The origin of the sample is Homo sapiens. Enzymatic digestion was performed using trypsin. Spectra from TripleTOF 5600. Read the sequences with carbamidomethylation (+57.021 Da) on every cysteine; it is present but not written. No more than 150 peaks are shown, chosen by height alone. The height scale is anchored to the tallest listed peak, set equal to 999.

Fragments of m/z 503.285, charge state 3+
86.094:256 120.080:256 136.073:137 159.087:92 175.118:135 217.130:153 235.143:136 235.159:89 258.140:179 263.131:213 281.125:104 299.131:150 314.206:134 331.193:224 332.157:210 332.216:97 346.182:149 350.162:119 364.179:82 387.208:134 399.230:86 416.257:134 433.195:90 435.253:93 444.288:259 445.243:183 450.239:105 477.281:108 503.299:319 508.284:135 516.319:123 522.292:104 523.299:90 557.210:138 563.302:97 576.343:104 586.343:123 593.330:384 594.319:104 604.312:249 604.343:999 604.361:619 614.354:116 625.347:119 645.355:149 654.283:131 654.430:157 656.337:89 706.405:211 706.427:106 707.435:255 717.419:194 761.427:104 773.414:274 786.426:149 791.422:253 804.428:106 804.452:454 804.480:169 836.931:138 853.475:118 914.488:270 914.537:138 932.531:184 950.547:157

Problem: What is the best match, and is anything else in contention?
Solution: VYSLIQSLTSQIR, probability 99%

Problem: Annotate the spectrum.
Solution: 86.094 (Imm-L/I); 136.073 (Imm-Y); 175.118 (y1); 235.143 (a2); 314.206 (internal SLI); 332.157 (b3-18); 399.230 (y3-17); 416.257 (y3); 445.243 (b4-18); 576.343 (b5); 604.343 (y5); 614.354 (y11-18^2+); 717.419 (y6); 773.414 (b7-18); 791.422 (b7); 804.452 (y7); 914.488 (y8-18); 932.531 (y8)

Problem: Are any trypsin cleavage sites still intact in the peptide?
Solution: There are none.

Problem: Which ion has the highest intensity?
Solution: The peak at m/z 604.343 is assigned to y5, which represents the last 5 residues (TSQIR), charge 1+.

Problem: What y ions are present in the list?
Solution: y1, y3, y5, y6, y7 and y8.

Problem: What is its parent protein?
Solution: Inositol hexakisphosphate and diphosphoinositol-pentakisphosphate kinase 2 (PPIP5K2, O43314), residues 666 to 678.